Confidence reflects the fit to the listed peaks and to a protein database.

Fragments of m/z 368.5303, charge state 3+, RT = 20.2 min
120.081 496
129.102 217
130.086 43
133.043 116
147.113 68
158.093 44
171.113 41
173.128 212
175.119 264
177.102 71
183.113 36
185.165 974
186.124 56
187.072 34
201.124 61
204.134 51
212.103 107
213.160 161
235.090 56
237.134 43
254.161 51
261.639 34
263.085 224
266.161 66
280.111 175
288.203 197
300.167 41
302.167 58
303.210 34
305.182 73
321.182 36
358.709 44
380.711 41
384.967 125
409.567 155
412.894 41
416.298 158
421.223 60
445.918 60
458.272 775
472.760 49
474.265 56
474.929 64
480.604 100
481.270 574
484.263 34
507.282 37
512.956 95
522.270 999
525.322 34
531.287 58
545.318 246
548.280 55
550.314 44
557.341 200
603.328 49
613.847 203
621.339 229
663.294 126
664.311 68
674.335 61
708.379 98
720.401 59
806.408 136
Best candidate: no peptide assigned
Neutral mass: 1102.569 Da

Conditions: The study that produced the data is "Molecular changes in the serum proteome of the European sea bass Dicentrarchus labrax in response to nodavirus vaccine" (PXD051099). In terms of species, the sample is from Dicentrarchus labrax. The study characterises the serum proteome of European sea bass by shotgun proteomics and compares serum from fish vaccinated against red-spotted grouper nervous necrosis nodavirus (RGNNV) with serum from unvaccinated fish. Recorded for this sample: material: blood serum. Proteins were proteolysed with trypsin. Which instrument? Orbitrap Exploris 480.